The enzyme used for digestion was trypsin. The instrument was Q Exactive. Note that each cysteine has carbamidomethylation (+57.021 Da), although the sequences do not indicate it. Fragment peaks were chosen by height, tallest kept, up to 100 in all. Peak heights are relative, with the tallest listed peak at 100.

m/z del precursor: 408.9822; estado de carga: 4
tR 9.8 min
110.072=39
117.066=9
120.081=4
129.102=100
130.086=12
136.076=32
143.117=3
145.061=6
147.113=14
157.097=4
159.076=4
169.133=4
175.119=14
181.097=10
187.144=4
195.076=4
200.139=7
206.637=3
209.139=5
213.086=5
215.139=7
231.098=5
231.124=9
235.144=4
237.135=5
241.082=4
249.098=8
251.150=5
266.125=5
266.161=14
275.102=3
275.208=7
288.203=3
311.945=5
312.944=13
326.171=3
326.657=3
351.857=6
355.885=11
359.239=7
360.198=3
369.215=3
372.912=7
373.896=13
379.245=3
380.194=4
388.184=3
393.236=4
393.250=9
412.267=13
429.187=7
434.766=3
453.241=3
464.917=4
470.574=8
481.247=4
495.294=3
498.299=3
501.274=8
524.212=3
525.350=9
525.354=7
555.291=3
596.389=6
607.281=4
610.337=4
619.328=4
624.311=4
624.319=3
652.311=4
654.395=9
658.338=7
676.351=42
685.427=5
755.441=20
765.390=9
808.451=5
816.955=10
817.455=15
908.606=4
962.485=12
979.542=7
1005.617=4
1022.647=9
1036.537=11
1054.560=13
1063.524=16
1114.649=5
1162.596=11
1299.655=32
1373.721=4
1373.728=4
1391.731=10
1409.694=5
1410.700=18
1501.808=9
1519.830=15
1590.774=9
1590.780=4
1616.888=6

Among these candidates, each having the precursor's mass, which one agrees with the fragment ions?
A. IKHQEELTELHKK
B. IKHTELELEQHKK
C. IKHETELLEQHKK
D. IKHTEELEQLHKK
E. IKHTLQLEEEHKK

Answer: A
Tally of matched b and y ions: 12 for A, 7 for B, 7 for C, 8 for D and 7 for E.

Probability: 0.99
Labelled peaks:
mz,ion
129.102,y1-H2O
110.072,imm. H
755.441,y6
1519.830,y12
817.455,precursor(2+) isotope
147.113,y1
412.267,y3
130.086,y1-NH3
1391.731,y11
816.955,precursor(2+)
1501.808,y12-H2O
654.395,y5
525.350,y4
765.390,b6
275.208,y2
1373.721,y11-H2O
380.194,int ELH
206.637,y3(2+)
369.215,y6-H2O(2+)
434.766,y7(2+)
555.291,y9-NH3(2+)
379.245,b3
524.212,int HQEE